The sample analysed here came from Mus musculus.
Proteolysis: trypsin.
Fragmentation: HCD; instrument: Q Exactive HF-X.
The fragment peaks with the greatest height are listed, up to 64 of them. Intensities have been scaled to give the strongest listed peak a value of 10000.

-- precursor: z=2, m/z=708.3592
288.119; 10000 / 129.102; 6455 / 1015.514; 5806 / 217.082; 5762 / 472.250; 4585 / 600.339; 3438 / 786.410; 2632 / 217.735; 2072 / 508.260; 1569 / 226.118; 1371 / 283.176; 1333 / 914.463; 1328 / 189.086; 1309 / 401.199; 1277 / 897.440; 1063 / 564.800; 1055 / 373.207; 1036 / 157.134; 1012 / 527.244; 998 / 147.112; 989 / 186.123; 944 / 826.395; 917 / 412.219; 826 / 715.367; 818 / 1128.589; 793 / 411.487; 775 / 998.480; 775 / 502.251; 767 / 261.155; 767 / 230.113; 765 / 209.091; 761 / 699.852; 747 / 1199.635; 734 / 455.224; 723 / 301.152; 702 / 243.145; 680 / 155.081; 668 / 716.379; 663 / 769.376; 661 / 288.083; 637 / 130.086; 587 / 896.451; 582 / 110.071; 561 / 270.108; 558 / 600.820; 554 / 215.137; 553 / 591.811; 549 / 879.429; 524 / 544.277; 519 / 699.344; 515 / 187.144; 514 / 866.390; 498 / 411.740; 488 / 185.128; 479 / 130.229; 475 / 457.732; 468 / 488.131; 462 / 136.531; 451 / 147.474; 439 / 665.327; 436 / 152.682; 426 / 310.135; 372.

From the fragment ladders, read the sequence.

The uncharged mass of the precursor at m/z 708.3592 (2+) is 1414.704 Da.

y ladder, read from the C-terminal end, beginning with water plus a proton (19.018):
y1 147.112: +128.094 = K
y2 261.155: +114.043 = N
y4 472.250: +211.095 = maybe N + P; order not shown
y5 600.339: +128.089 = K
y6 715.367: +115.028 = D
y7 786.410: +71.043 = A
y8 914.463: +128.053 = Q
y9 1015.514: +101.051 = T
y10 1128.589: +113.075 = L/I
y11 1199.635: +71.046 = A
Spacing between the final y ion and MH+: 216.08 = maybe C + L/I, or D + T, or E + S; order not shown

The b series goes from the N-terminus, and its starting value is a proton (1.007):
b2 217.082: +216.075 = maybe C + L/I, or D + T, or E + S; order not shown
b3 288.119: +71.037 = A
b4 401.199: +113.080 = L/I
b5 502.251: +101.052 = T

Combined: [216.075 Da]ALTQADK[211.095 Da]NK. These steps give only the mass of each gap. Any L could be I.

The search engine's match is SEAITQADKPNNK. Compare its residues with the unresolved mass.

- SE: calculated 216.075, observed 216.075
- PN: calculated 211.096, observed 211.095
The peptide's calculated mass is 1414.705 Da.

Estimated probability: 99%
Matched peaks: b3 at 288.119, y1-H2O at 129.102, y9 at 1015.514, b2 at 217.082, y4 at 472.250, y5 at 600.339, y7 at 786.410, y9^2 at 508.260, y8 at 914.463, a2 at 189.086, b4 at 401.199, y8-NH3 at 897.440, y10^2 at 564.800, a4 at 373.207, internal AI-CO at 157.134, y1 at 147.112, internal ADKP at 412.219, y6 at 715.367, y10 at 1128.589, y9-NH3 at 998.480, b5 at 502.251, y2 at 261.155, internal TQ at 230.113, prec-NH3^2 at 699.852, y11 at 1199.635, y4-NH3 at 455.224, internal TQA at 301.152, y2-H2O at 243.145, y7-NH3 at 769.376, y1-NH3 at 130.086, y8-H2O at 896.451, b3-H2O at 270.108, internal IT at 215.137, y11-NH3^2 at 591.811, prec-H2O^2 at 699.344, internal IT-CO at 187.144, internal AI at 185.128, y8^2 at 457.732